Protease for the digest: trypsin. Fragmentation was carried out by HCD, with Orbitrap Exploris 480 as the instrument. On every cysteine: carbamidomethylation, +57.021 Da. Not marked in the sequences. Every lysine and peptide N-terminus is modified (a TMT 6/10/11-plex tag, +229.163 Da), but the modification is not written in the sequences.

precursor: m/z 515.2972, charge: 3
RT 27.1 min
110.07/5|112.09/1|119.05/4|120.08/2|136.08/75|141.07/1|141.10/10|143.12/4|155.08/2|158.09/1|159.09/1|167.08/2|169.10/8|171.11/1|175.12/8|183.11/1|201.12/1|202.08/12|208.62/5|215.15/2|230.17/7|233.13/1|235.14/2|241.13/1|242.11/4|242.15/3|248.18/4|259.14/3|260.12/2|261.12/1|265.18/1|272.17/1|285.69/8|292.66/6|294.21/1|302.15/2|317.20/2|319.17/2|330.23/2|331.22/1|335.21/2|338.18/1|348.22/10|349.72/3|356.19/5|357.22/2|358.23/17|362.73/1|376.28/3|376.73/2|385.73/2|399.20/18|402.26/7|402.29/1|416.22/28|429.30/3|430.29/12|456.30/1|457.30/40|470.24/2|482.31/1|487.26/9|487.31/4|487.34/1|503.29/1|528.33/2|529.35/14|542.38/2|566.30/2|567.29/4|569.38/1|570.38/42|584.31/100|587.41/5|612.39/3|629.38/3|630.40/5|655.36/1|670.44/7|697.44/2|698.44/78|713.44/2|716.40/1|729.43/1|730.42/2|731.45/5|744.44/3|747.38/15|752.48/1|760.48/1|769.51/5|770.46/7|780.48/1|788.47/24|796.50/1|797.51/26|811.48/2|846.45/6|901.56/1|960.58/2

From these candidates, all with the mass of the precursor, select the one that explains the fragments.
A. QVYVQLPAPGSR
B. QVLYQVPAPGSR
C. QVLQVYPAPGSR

QVLQVYPAPGSR, candidate C. b and y ions that find a matching peak: 10 for A, 11 for B and 15 for C.

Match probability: 99%
Assigned peaks:
584.31: y6
698.44: b4
136.08: Imm-Y
570.38: b3
457.30: b2
416.22: y4
797.51: b5
399.20: y4-NH3
358.23: b1
747.38: y7
141.10: internal PA-CO
487.26: y5
169.10: internal PA
175.12: y1
670.44: a4
230.17: cleaved tag
846.45: y8
292.66: y6 2+
208.62: y4 2+
769.51: a5
567.29: y6-NH3
242.11: internal PGS
242.15: internal LQ
429.30: a2
155.08: internal PG
566.30: y6-H2O
960.58: b6
542.38: a3
470.24: y5-NH3
319.17: y3
330.23: a1
302.15: y3-NH3
158.09: y1-NH3
780.48: b5-NH3
261.12: internal YP
233.13: internal YP-CO
112.09: Imm-R-NH3